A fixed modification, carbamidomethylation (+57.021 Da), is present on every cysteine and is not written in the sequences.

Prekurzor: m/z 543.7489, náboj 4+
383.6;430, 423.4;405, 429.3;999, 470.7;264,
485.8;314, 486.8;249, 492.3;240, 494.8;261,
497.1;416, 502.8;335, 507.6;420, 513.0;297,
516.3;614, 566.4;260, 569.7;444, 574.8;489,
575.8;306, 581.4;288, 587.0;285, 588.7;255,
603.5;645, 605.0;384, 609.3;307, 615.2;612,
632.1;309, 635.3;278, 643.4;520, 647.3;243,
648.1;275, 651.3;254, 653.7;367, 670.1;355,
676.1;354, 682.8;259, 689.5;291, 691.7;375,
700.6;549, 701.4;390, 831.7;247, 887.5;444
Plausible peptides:
- (+27.99)-WDTNKVDHHTDKYENNK [moderate]
Peak identities:
615.2: y15 3+
643.4: y10 2+
574.8: y9 2+
887.5: b7
383.6: y9 3+
676.1: b16 3+
502.8: b12 3+
632.1: b10 2+
513.0: b8 2+
689.5: b11 2+
581.4: b9 2+ or y14 3+

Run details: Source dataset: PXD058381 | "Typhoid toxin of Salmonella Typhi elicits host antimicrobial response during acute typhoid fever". The origin of the sample is Homo sapiens. Sample conditions: material: blood plasma, immunodepleted of 14 abundant proteins. Proteolysis: trypsin. Tandem mass spectra were obtained on LTQ Orbitrap Elite by means of CID fragmentation. Low-resolution MS/MS; allow 0.5 m/z on fragment masses.